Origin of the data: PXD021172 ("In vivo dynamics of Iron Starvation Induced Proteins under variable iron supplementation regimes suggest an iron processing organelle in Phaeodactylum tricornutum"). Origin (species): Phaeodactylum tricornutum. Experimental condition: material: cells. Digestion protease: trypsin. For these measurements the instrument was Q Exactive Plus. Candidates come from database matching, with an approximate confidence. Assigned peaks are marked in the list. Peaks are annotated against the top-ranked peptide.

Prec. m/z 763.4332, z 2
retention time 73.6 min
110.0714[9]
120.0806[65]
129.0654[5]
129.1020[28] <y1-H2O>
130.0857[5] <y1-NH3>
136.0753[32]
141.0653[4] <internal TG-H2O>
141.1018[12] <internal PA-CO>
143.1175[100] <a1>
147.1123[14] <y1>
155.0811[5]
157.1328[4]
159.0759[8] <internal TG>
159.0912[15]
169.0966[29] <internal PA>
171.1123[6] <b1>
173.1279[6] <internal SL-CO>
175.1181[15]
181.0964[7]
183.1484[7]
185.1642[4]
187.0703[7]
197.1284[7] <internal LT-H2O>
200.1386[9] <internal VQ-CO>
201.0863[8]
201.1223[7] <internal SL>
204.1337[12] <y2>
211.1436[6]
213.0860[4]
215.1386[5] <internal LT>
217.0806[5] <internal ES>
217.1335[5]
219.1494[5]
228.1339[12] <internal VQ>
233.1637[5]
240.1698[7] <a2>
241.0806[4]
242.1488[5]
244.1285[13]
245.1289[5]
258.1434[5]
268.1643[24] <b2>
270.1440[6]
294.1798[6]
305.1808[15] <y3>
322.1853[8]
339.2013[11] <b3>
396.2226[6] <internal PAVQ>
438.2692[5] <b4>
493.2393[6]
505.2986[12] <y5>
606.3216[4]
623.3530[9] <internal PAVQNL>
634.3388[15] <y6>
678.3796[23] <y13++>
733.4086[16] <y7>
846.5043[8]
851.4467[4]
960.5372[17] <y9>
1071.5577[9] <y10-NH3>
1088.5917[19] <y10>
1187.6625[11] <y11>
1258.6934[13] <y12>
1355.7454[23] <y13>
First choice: [Carbamidomethyl]-IPAVQNLVESLTGK
Reliability: 0.80